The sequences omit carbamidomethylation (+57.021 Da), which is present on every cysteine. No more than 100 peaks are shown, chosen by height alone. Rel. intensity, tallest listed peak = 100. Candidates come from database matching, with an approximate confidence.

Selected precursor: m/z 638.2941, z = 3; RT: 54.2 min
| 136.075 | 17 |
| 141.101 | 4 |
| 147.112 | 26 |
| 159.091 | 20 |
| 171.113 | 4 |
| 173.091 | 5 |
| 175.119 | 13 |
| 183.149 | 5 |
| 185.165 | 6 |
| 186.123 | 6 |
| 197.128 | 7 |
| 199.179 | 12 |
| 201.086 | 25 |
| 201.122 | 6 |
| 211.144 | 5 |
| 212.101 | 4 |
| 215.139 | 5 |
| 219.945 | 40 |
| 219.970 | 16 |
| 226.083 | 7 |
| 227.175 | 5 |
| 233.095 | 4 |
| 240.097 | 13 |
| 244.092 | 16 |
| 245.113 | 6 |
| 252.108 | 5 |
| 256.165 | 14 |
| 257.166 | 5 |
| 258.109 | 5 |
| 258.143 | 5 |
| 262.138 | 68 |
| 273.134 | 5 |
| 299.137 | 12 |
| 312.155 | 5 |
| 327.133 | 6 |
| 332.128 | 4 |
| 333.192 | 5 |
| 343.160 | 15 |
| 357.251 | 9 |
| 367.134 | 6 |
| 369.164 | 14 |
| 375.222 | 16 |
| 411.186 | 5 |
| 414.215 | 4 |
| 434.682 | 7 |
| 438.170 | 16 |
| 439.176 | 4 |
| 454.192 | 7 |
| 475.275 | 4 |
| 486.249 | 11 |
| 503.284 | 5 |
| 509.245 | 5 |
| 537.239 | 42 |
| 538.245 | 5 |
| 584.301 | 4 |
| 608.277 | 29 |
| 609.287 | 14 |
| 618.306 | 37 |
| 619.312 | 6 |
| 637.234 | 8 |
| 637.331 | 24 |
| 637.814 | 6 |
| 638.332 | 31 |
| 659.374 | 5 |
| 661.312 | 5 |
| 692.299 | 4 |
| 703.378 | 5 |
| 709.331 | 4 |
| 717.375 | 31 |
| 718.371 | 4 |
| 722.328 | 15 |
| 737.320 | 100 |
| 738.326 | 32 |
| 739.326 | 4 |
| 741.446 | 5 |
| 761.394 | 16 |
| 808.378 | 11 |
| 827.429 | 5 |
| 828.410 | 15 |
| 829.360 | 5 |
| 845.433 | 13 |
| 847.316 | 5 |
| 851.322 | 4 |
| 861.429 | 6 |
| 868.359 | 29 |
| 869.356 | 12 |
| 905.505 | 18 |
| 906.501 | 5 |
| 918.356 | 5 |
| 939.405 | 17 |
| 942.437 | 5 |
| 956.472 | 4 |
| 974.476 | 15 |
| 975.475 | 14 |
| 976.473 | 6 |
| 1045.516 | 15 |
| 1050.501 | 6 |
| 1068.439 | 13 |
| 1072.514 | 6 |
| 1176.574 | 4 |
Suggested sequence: HNDAVAEMAEQVDQLN[+0.9840]K 99%
Mods: deamidation on N16
Molecular formula: C78H125N23O31S
Calculated mass: 1911.8633 Da
Precursor error: -1.5 ppm
Precursor neutral mass: 1911.860 Da
Peak labels: y1 = 147.112, int(AV) = 171.113, int(AE-CO) = 173.091, int(AE) = 201.086, int(EQ-H2O) = 240.097, int(DQ) = 244.092, y2-NH3 = 245.113, b2 = 252.108, int(EQ) = 258.109, y2 = 262.138, int(AEM) = 332.128, int(QVD) = 343.160, b3 = 367.134, b7++ = 369.164, y3 = 375.222, y7-H2O++ = 414.215, b8++ = 434.682, b4 = 438.170, b4 isotope = 439.176, y4-NH3 = 486.249, y4 = 503.284, a5 = 509.245, b5 = 537.239, b5 isotope = 538.245, b6 = 608.277, y5 = 618.306, y5 isotope = 619.312, y6 = 717.375, b7 = 737.320, b7 isotope = 738.326, b7 2nd isotope = 739.326, y7-H2O = 827.429, y7-NH3 = 828.410, y7 = 845.433, b8 = 868.359, b8 isotope = 869.356, y8-H2O = 956.472, y8 = 974.476, y8 isotope = 975.475, y8 2nd isotope = 976.473, y9 = 1045.516, b10 = 1068.439

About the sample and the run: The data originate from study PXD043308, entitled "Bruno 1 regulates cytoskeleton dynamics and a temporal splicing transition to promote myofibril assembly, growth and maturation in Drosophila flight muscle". Organism: Drosophila melanogaster. Sample details: material: flight muscle. Enzyme: trypsin. MS2 spectra: HCD, acquired on Q Exactive HF.